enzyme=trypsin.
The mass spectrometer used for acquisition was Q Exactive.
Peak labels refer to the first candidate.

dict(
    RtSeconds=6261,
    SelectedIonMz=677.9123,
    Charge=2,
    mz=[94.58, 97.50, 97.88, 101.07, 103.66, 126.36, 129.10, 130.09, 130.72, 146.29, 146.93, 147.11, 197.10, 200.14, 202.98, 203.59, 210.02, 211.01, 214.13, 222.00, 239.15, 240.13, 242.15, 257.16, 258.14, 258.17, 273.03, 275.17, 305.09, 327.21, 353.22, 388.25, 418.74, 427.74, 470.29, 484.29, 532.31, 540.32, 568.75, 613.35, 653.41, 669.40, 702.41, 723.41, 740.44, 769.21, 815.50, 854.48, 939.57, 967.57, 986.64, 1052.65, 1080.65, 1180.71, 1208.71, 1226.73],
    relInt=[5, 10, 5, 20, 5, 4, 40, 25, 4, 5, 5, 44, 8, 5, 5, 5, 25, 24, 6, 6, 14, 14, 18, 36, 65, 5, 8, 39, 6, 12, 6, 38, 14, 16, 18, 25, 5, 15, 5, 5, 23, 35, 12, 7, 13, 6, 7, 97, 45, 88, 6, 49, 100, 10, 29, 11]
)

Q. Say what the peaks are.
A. y(1) at 147.11, y(2) at 275.17, y(3) at 388.25, y(6) at 702.41, y(7) at 815.50, b(2) at 214.13, b(5) at 540.32, b(6) at 653.41, b(7) at 740.44, b(8) at 854.48, b(8)++ at 427.74, b(9) at 967.57, b(9)++ at 484.29, b(10) at 1080.65, b(11) at 1208.71, y(1)-H2O at 129.10, y(1)-NH3 at 130.09, y(2)-H2O at 257.16, y(2)-NH3 at 258.14, b(2)-NH3 at 197.10, b(7)-NH3 at 723.41, b(8)-H2O++ at 418.74, b(10)-NH3++ at 532.31, a(9) at 939.57, a(10) at 1052.65, a(11) at 1180.71, p-NH3++ at 669.40, internal LQ at 242.15, imm(Q) at 101.07

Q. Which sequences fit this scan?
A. GRLNVLSNILQK
Reliability: near certain

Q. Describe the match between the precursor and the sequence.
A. Referenced to the computed m/z of 677.9119, the error is +0.6 ppm.

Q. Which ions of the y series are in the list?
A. y1, y2, y3, y6 and y7.